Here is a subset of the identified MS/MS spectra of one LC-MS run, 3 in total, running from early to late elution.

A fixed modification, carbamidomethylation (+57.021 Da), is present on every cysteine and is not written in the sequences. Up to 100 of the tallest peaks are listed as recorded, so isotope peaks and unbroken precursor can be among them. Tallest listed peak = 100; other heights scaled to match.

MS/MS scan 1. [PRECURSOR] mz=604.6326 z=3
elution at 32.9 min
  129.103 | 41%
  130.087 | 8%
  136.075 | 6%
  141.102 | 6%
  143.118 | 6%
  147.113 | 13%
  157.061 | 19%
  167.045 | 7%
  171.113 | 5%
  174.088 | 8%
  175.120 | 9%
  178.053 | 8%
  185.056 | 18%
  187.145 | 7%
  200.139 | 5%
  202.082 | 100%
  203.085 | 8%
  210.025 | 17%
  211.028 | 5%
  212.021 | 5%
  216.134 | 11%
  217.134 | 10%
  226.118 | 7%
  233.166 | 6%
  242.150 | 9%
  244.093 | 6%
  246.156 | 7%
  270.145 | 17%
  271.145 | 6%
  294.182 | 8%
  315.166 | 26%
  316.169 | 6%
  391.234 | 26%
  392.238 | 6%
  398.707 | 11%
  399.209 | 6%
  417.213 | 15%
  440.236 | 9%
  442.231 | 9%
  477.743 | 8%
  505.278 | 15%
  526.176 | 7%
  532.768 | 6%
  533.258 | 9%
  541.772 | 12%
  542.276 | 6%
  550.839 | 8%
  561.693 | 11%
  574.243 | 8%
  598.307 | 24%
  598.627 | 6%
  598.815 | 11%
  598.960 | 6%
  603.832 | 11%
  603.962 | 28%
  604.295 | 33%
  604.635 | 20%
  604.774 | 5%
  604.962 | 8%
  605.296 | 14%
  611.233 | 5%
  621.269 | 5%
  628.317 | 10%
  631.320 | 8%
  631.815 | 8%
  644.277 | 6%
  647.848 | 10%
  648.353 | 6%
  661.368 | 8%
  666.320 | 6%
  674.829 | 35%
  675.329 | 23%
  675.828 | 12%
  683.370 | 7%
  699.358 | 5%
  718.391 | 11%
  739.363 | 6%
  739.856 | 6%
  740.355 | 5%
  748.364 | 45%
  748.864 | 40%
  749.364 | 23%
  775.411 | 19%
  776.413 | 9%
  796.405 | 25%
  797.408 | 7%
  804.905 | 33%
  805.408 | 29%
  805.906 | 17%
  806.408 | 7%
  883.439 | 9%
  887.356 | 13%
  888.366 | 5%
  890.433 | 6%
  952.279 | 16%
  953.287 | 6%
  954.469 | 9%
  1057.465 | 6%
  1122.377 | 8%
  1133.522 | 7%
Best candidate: SNLFSKENDGGGVNPFK via the M+2 peak (0.99)
Monoisotopic mass: 1808.8693 Da | Intensity explained: 57% | Backbone bonds with an ion: 12 of 16 | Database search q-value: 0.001
Peak annotations: y(1)-H2O+ at 129.103 | y(1)-NH3+ at 130.087 | y(1)+ at 147.113 | a(2)+ at 174.088 | b(2)-NH3+ at 185.056 | b(2)+ at 202.082 | b(2)+ M+1 at 203.085 | int. SK at 216.134 | int. EN at 244.093 | y(2)+ at 294.182 | b(3)+ at 315.166 | b(3)+ M+1 at 316.169 | y(3)+ at 391.234 | y(3)+ M+1 at 392.238 | y(4)+ at 505.278 | precursor+++ at 603.962 | precursor+++ M+1 at 604.295 | precursor+++ M+2 at 604.635 | y(6)+ at 661.368 | y(13)-NH3++ at 666.320 | y(13)++ at 674.829 | y(13)++ M+1 at 675.329 | y(13)++ M+2 at 675.828 | y(7)+ at 718.391 | y(14)-H2O++ at 739.363 | y(14)-NH3++ at 739.856 | y(14)-NH3++ M+1 at 740.355 | y(14)++ at 748.364 | y(14)++ M+1 at 748.864 | y(14)++ M+2 at 749.364 | y(8)+ at 775.411 | y(8)+ M+1 at 776.413 | y(15)++ at 804.905 | y(15)++ M+1 at 805.408 | y(15)++ M+2 at 805.906 | y(15)++ M+3 at 806.408 | y(9)+ at 890.433 | y(11)+ at 1133.522

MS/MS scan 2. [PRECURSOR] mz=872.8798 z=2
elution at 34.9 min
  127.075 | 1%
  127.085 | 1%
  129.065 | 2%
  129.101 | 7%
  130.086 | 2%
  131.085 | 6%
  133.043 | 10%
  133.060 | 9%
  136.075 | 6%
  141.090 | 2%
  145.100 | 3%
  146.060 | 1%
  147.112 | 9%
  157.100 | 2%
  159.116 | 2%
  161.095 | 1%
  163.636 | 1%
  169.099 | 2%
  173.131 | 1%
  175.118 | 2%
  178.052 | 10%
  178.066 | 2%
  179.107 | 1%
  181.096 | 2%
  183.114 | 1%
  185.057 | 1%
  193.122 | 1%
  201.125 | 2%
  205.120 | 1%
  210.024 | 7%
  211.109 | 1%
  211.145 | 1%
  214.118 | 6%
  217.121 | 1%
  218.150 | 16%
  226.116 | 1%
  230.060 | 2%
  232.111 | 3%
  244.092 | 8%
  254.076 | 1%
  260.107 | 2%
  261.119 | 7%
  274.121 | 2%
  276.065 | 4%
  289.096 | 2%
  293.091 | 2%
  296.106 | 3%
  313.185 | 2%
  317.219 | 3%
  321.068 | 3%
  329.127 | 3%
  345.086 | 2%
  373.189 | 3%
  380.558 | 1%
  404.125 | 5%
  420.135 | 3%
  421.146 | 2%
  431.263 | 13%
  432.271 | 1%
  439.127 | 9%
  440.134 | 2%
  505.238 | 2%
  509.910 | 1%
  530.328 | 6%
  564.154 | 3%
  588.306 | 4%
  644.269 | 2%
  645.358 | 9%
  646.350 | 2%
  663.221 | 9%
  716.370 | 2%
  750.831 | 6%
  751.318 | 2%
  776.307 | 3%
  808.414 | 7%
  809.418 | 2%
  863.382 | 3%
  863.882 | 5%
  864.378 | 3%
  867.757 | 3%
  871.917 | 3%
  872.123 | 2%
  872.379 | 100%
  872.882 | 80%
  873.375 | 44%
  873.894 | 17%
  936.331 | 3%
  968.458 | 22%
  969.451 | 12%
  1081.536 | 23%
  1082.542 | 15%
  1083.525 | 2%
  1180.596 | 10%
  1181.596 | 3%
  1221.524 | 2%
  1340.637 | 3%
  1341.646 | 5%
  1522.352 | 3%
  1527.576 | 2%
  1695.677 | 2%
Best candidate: GADCCVLCYDVNVAK via the M+1 peak (0.99)
Monoisotopic mass: 1742.7426 Da | Intensity explained: 69% | Backbone bonds with an ion: 13 of 14 | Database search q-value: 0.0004
Peak annotations: b(2)+ at 129.065 | y(1)-H2O+ at 129.101 | y(1)-NH3+ at 130.086 | Imm-C(cam) at 133.043 | Imm-Y at 136.075 | y(1)+ at 147.112 | y(2)-NH3+ at 201.125 | int. VN at 214.118 | y(2)+ at 218.150 | int. CV-CO at 232.111 | b(3)+ at 244.092 | int. CV at 260.107 | int. LC at 274.121 | int. DC at 276.065 | int. VNV at 313.185 | y(3)+ at 317.219 | int. CC at 321.068 | int. CVL at 373.189 | b(4)+ at 404.125 | int. CCV at 420.135 | y(4)+ at 431.263 | y(4)+ M+1 at 432.271 | int. CYD at 439.127 | int. CYD M+1 at 440.134 | y(5)+ at 530.328 | b(5)+ at 564.154 | y(6)+ at 645.358 | b(6)+ at 663.221 | y(12)++ at 750.831 | b(7)+ at 776.307 | y(7)+ at 808.414 | y(7)+ M+1 at 809.418 | precursor-H2O++ at 863.382 | precursor-NH3++ at 863.882 | precursor-NH3++ M+1 at 864.378 | precursor++ at 872.379 | precursor++ M+1 at 872.882 | b(8)+ at 936.331 | y(8)+ at 968.458 | y(9)+ at 1081.536 | y(9)+ M+1 at 1082.542 | y(10)+ at 1180.596 | y(10)+ M+1 at 1181.596 | y(11)+ at 1340.637 | y(11)+ M+1 at 1341.646

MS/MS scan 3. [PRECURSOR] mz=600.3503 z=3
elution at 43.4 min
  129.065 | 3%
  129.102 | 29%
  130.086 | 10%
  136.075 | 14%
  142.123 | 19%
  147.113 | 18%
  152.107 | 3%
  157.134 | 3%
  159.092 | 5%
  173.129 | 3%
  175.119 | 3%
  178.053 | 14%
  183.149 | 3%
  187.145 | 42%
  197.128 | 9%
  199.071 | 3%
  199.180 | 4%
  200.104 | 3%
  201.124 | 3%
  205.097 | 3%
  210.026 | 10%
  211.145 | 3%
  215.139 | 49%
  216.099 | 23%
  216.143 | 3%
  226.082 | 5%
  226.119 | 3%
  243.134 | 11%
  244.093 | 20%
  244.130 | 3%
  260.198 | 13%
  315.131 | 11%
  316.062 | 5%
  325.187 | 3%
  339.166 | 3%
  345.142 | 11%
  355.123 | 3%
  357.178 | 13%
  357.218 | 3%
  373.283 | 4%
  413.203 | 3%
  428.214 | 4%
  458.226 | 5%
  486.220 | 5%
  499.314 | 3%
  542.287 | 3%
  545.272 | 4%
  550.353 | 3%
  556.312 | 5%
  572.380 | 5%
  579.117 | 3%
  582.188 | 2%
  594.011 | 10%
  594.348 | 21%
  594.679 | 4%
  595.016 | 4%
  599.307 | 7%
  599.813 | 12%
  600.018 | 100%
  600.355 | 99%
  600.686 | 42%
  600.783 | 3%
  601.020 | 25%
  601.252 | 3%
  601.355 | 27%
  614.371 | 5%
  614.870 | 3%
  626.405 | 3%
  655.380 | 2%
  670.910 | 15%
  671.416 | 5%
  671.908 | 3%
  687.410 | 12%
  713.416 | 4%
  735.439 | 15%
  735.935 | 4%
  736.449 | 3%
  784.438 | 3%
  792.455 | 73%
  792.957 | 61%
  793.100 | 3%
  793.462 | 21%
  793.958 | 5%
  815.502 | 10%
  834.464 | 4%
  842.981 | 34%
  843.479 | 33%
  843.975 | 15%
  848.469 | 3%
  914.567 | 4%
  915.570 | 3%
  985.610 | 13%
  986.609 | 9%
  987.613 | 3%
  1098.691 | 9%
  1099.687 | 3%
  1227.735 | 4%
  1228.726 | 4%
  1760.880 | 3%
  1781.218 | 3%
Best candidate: ITNELEIAVKDAQILK via the M+1 peak (0.99)
Monoisotopic mass: 1797.0248 Da | Intensity explained: 81% | Backbone bonds with an ion: 14 of 15 | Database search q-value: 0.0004
Peak annotations: y(1)-H2O+ at 129.102 | y(1)-NH3+ at 130.086 | y(1)+ at 147.113 | y(3)++ at 187.145 | b(2)-H2O+ at 197.128 | int. AQ at 200.104 | b(2)+ at 215.139 | int. TN at 216.099 | b(2)+ M+1 at 216.143 | int. NE-H2O at 226.082 | int. EL at 243.134 | int. NE at 244.093 | int. KD at 244.130 | y(2)+ at 260.198 | int. DAQ at 315.131 | int. NEL-H2O at 339.166 | int. TNE at 345.142 | int. NEL at 357.178 | y(3)+ at 373.283 | int. DAQI at 428.214 | b(4)+ at 458.226 | int. NELE at 486.220 | y(5)+ at 572.380 | precursor-H2O+++ at 594.011 | precursor-NH3+++ at 594.348 | precursor-NH3+++ M+1 at 594.679 | precursor-NH3+++ M+2 at 595.016 | precursor+++ at 600.018 | precursor+++ M+1 at 600.355 | precursor+++ M+2 at 600.686 | precursor+++ M+3 at 601.020 | y(11)++ at 614.371 | y(11)++ M+1 at 614.870 | y(12)++ at 670.910 | y(12)++ M+1 at 671.416 | y(6)+ at 687.410 | y(13)++ at 735.439 | y(13)++ M+1 at 735.935 | y(14)++ at 792.455 | y(14)++ M+1 at 792.957 | y(14)++ M+2 at 793.462 | y(14)++ M+3 at 793.958 | y(7)+ at 815.502 | y(15)-NH3++ at 834.464 | y(15)++ at 842.981 | y(15)++ M+1 at 843.479 | y(15)++ M+2 at 843.975 | y(8)+ at 914.567 | y(8)+ M+1 at 915.570 | y(9)+ at 985.610 | y(9)+ M+1 at 986.609 | y(9)+ M+2 at 987.613 | y(10)+ at 1098.691 | y(10)+ M+1 at 1099.687 | y(11)+ at 1227.735

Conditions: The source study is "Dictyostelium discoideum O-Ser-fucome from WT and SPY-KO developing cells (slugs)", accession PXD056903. Organism of origin: Dictyostelium discoideum. Conditions of this sample: strain: AX3; genotype: wild type; treatment: immunoprecipitation with anti-O-Ser-fucose antibody; extract: anti-FOS immunoprecipitate. Digestion protease: trypsin. Fragmentation by HCD; spectra measured on Q Exactive Plus.